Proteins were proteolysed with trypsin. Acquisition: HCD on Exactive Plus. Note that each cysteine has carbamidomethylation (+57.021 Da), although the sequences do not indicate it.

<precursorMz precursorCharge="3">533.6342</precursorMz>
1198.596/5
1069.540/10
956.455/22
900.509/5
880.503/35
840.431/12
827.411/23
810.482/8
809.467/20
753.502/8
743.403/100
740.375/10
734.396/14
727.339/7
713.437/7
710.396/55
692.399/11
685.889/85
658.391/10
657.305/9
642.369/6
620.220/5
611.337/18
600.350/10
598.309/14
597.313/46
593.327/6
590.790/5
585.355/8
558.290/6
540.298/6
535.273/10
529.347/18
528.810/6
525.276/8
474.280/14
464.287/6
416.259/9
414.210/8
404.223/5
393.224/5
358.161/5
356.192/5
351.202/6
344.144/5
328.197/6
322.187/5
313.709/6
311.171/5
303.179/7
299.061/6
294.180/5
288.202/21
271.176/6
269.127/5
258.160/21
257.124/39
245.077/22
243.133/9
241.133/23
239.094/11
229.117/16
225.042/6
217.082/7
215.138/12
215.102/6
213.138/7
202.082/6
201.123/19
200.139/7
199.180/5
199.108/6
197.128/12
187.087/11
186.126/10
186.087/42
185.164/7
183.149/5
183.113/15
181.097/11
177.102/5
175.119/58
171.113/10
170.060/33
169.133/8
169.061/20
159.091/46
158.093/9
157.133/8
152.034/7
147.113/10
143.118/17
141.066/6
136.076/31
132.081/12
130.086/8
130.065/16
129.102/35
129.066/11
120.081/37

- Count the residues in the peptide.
  14 residues in total.

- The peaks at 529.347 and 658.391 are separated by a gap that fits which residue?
  The peaks are 129.044 apart, matching glutamate (E) with residue mass 129.043.

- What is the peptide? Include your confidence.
  IDSNIRELEGALIR
Assignment confidence: confident, 99%
Other candidates: -

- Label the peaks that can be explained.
  - y13^2, 743.403
- y12^2, 685.889
- y1, 175.119
- y2, 288.202
- a2, 201.123
- y5, 529.347
- b2, 229.117
- y13-18^2, 734.396
- y6, 658.391
- y1-17, 158.093
- y10^2, 585.355
- y2-17, 271.176
- y11^2, 642.369
- y9^2, 528.810
- b11-18^2, 590.790
- y8, 900.509
- b11, 1198.596

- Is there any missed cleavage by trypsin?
  Missed sites: 1, after R6.